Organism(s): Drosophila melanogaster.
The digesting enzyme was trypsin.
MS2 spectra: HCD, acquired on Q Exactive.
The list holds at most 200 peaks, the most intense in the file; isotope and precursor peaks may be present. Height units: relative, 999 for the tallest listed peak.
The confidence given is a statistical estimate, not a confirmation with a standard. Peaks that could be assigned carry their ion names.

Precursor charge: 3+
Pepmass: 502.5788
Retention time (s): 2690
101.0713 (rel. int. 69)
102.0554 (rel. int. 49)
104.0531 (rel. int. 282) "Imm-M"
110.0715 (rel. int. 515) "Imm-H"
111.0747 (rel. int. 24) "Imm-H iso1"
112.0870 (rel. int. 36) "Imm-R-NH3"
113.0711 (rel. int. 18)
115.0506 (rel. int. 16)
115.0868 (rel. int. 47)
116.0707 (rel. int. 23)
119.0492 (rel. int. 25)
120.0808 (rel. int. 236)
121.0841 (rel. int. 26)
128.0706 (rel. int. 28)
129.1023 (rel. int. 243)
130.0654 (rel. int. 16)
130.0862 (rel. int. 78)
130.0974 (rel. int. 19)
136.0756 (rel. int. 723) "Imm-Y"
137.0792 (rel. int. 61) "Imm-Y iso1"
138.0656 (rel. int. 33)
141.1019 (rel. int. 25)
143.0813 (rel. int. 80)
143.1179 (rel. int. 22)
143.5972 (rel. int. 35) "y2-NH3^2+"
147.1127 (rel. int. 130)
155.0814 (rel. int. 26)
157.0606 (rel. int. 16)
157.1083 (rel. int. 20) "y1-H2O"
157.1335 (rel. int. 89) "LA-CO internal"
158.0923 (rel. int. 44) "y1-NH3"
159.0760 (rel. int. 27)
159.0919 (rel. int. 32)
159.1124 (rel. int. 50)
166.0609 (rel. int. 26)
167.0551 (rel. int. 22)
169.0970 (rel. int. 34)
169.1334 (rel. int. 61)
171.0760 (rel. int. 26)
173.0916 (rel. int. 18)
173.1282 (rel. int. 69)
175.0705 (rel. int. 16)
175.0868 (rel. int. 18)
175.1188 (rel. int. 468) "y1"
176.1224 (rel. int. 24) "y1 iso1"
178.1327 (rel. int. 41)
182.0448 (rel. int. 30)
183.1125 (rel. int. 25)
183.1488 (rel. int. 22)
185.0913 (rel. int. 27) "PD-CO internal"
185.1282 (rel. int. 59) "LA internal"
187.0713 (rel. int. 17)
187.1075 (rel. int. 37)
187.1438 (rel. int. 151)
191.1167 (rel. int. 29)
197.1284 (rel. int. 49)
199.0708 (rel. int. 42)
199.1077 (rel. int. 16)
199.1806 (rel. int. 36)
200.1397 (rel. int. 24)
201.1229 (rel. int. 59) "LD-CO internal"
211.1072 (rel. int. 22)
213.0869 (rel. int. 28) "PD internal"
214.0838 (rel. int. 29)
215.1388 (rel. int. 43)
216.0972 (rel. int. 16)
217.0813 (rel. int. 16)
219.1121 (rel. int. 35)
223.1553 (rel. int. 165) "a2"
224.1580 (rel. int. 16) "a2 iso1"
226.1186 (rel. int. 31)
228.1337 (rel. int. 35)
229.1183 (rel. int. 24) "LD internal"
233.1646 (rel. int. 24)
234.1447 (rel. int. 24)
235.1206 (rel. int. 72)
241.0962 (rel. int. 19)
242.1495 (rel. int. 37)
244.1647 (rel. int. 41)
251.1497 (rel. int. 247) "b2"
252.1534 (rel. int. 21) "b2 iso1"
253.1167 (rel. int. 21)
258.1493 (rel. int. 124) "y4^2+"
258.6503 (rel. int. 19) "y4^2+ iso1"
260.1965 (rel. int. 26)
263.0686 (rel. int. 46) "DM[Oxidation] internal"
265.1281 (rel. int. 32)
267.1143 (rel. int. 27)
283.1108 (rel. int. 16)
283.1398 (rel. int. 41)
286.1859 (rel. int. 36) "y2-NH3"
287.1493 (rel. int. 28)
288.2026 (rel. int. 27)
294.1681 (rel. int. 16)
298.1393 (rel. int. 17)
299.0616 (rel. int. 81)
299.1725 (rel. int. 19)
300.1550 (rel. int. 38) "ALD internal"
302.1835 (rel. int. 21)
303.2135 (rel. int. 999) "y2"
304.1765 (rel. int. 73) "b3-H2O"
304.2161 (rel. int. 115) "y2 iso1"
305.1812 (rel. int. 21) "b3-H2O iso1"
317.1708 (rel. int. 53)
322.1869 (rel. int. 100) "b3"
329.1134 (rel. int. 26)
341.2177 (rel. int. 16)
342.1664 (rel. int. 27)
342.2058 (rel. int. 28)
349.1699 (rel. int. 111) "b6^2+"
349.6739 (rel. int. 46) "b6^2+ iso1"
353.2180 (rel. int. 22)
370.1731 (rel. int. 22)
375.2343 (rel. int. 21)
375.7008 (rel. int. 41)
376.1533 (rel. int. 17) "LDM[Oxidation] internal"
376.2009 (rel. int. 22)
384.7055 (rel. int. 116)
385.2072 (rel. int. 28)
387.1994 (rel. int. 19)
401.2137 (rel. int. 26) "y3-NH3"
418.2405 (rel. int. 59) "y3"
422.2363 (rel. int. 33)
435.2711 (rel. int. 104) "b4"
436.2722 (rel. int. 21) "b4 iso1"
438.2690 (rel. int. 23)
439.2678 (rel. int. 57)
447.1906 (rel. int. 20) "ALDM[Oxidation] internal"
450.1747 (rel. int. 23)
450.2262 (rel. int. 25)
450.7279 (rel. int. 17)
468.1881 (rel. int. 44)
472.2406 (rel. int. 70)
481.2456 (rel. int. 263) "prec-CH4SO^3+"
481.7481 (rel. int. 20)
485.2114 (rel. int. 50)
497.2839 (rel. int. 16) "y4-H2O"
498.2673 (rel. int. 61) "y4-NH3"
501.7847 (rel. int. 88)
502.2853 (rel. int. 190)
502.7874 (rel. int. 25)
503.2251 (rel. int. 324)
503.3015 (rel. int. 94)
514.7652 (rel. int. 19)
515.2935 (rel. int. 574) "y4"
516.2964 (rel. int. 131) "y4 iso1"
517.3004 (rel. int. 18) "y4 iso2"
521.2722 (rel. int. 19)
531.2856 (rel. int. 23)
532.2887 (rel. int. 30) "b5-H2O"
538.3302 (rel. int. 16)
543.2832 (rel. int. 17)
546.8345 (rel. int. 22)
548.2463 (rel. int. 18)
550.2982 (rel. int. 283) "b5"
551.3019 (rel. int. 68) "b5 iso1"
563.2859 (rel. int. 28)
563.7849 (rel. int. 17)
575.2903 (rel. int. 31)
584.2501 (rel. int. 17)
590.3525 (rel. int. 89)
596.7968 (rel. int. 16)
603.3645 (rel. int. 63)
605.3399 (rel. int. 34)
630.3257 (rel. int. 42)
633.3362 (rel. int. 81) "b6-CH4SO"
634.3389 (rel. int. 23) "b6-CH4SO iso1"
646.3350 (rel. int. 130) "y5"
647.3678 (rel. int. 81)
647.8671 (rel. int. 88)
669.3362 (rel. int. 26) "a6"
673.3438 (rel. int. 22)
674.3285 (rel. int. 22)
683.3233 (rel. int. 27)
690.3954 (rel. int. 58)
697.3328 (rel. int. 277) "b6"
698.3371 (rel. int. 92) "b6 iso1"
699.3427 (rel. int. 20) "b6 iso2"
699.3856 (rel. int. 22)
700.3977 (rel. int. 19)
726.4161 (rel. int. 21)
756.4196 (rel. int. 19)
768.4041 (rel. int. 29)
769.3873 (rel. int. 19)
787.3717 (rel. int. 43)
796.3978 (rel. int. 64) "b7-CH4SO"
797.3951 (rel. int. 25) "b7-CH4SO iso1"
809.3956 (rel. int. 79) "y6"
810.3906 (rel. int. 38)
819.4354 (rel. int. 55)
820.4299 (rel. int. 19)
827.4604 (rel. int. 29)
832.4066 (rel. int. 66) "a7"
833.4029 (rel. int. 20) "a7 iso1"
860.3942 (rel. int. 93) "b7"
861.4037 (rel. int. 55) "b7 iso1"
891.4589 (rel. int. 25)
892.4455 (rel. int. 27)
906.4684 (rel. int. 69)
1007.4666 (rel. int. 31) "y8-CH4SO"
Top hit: HLALDM[Oxidation]YMPDKR (secure)
Mods: oxidation on M6
Elemental formula: C65H104N18O19S2
Monoisotopic mass: 1504.7167 Da
Precursor mass error: -1.4 ppm
Share of listed intensity explained: 57%
Cleavages seen: 10 of 11
Protein: Large ribosomal subunit protein uL6 (RpL9, P50882)
Position in protein: 40-51
Measured neutral mass: 1504.715 Da
Order taken from the database: H1-L2